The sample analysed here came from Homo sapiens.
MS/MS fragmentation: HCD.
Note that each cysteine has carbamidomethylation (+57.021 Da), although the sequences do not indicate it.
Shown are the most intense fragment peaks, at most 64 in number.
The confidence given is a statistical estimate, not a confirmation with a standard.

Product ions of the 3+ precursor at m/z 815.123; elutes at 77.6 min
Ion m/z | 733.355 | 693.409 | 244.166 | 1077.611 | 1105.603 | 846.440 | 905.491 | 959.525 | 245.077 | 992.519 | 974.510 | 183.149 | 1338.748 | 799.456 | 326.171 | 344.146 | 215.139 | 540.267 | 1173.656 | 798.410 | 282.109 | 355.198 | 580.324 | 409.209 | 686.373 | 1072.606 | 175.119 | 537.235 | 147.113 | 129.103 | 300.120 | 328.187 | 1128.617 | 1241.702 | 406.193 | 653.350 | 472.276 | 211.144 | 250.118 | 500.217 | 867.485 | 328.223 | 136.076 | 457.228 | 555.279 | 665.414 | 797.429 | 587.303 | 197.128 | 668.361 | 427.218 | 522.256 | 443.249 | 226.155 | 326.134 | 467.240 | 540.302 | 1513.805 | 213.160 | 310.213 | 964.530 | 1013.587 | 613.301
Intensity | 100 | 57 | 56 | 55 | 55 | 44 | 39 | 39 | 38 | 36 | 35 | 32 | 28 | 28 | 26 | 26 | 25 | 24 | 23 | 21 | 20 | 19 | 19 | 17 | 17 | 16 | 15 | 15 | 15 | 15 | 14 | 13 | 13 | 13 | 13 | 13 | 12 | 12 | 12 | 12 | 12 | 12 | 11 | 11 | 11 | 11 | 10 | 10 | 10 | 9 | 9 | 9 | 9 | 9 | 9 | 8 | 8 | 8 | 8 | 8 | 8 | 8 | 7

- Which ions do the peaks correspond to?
  147.113 y1 +K
244.166 y2 +P
472.276 y4 +VE
587.303 y5 +D
686.373 y6 +V
799.456 y7 +L
1013.587 y9 +TL
1128.617 y10 +D
1241.702 y11 +L
1338.748 y12 +P
467.240 b3 +RYF
580.324 b4 +I
693.409 b5 +L
905.491 b7 +PD
992.519 b8 +S
1105.603 b9 +L
129.103 y1-H2O
226.155 y2-H2O
355.198 y3-H2O
668.361 y6-H2O
974.510 b8-H2O
1513.805 b13-H2O
665.414 a5
964.530 a8
1077.611 a9
282.109 internal PDS-H2O
300.120 internal PDS
310.213 internal TLL-H2O
326.134 internal DVE-H2O
326.171 internal LPD
328.187 internal LVD
328.223 internal TLL
344.146 internal DVE
427.218 internal PLDT
443.249 internal LDTL
540.302 internal PLDTL
136.076 immonium Y

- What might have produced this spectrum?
  RYFILPDSLPLDTLLVDVEPK
ID confidence: very high, 99%

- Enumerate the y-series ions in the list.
  y1, y2, y4, y5, y6, y7, y9, y10, y11 and y12.

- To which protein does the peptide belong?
  Small nuclear ribonucleoprotein Sm D1 (SNRPD1, P62314), residues 66 to 86.

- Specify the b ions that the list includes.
  b3, b4, b5, b7, b8 and b9.

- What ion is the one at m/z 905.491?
  m/z 905.491 is b7: the first 7 residues (RYFILPD), charge 1+.